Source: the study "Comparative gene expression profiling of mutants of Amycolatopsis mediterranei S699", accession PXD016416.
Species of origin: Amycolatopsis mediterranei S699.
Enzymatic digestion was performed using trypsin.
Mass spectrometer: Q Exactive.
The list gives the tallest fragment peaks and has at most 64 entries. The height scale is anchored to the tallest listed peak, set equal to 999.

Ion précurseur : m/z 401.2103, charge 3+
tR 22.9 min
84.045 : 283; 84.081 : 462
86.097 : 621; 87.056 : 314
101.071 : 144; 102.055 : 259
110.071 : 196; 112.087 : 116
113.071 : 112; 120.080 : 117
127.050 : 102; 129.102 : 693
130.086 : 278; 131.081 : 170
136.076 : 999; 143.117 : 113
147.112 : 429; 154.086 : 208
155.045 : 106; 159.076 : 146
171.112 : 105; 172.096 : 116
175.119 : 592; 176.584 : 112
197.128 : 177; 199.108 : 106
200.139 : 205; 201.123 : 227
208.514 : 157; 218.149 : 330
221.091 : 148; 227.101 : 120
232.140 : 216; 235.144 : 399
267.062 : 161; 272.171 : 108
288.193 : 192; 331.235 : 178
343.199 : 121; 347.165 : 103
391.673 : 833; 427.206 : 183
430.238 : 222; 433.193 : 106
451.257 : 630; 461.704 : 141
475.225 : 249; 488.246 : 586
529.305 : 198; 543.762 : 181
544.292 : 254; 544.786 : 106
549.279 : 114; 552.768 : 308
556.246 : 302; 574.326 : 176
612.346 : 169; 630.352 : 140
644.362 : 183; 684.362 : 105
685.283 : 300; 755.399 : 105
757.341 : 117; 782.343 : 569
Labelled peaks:
mz,ion
147.112,y(1)
218.149,y(2)
331.235,y(3)
644.362,y(6)
451.257,y(8)++
544.292,y(10)++
129.102,y(1)-H2O
130.086,y(1)-NH3
200.139,y(2)-H2O
201.123,y(2)-NH3
155.045,b(2)-NH3
87.056,a(1)
84.045,imm. E-H2O
84.081,imm. K-NH3
86.097,imm. L/I
102.055,imm. E
112.087,imm. R-NH3
Peptide call: NGETRPSELAK 99%
Matched intensity: 35% | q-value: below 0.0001 | From protein: MarR family transcriptional regulator (RAM_46965, A0A9R0P7P2) | Precursor neutral mass: 1200.609 Da | Order taken from the database: G2-E3, T4-R5, P6-E8
Apparently also in the isolation window: RTTAVTVQDGR (3+, m/z 401.89): y(1) 175.119, y(2) 232.140, y(3) 347.165, b(4) 430.238, y(4) 475.225, b(5) 529.305, b(6) 630.352